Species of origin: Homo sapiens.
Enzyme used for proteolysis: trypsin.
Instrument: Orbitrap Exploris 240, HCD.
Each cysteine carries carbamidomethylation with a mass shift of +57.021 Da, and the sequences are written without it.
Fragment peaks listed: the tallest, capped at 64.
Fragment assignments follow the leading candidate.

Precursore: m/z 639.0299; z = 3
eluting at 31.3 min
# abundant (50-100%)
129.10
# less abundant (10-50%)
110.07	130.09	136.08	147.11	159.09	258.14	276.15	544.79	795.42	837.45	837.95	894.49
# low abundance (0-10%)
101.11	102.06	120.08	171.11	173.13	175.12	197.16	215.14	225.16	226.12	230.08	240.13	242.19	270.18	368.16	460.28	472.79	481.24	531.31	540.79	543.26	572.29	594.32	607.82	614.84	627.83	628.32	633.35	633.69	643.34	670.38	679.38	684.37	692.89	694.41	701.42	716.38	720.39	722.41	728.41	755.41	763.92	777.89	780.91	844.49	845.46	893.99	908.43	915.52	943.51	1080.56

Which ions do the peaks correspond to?
147.11 = y1; 276.15 = y2; 460.28 = y4; 531.31 = y5; 701.42 = y7; 943.51 = y9; 1080.56 = y10; 540.79 = y10 2+; 716.38 = y13 2+; 780.91 = y14 2+; 837.45 = y15 2+; 893.99 = y16 2+; 242.19 = b2; 722.41 = b6; 692.89 = b12 2+; 728.41 = b13 2+; 763.92 = b14 2+; 129.10 = y1-H2O; 130.09 = y1-NH3; 258.14 = y2-H2O; 225.16 = b2-NH3; 627.83 = b11-NH3 2+; 684.37 = b12-NH3 2+; 755.41 = b14-NH3 2+; 101.11 = a1; 633.35 = precursor-NH3 3+; 368.16 = internal ETH; 102.06 = E immonium; 110.07 = H immonium; 633.69 = precursor-NH3 3+ isotope; 837.95 = y15 2+ isotope; 894.49 = y16 2+ isotope

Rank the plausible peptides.
KLLETHIHNQGLAAIEK, probability 99%

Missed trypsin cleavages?
The sequence shows 1: after K1.

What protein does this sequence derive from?
Cullin-1 (CUL1, Q13616), residues 338 to 354.

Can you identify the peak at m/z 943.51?
The ion observed at m/z 943.51 is y9. It represents the last 9 residues (NQGLAAIEK), charge 1+.

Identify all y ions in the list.
y1, y2, y4, y5, y7, y9, y10, y13, y14, y15 and y16.